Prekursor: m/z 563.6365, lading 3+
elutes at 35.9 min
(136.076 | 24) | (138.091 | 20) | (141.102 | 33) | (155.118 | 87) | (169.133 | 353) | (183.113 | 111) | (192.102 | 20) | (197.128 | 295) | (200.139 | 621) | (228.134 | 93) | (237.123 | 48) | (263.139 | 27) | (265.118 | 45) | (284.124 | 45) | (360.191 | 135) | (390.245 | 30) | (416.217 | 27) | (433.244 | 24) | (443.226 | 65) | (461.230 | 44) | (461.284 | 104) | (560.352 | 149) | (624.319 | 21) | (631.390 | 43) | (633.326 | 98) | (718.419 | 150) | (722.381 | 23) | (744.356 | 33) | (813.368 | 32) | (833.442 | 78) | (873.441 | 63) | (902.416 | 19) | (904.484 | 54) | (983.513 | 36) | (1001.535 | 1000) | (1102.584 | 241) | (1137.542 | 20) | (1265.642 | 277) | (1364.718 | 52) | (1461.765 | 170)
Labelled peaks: 1001.535 (y10), 200.139 (a2), 169.133 (PV-CO internal), 197.128 (PV internal), 1265.642 (y12), 1102.584 (y11), 1461.765 (y14), 718.419 (y7), 560.352 (y5), 360.191 (PVY internal), 461.284 (y4), 633.326 (y12²⁺), 228.134 (b2), 833.442 (y8), 904.484 (y9), 1364.718 (y13), 237.123 (YT-CO internal), 284.124 (PAD internal), 265.118 (YT internal), 631.390 (y6), 983.513 (y10-H2O), 390.245 (y3), 263.139 (VY internal), 136.076 (Y immonium), 722.381 (y14-H2O²⁺), 624.319 (y12-H2O²⁺)
Match: NLPVYTPADSAVASRK
Reliability: secure, 99%
Modifications: none; Matched intensity: 88%; Bonds covered: 12 of 15; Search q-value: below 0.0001; Precursor neutral mass: 1687.888 Da

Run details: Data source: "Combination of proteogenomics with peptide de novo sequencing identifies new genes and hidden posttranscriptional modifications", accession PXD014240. Organism(s): Sordaria macrospora. Experimental condition: strain: R19027 (wild type); genotype: wild type; genome: PRJNA391581; material: mycelium; time: 7 days; medium: BMM liquid medium; method: trypsin digestion, pH 8. Cleaved with trypsin.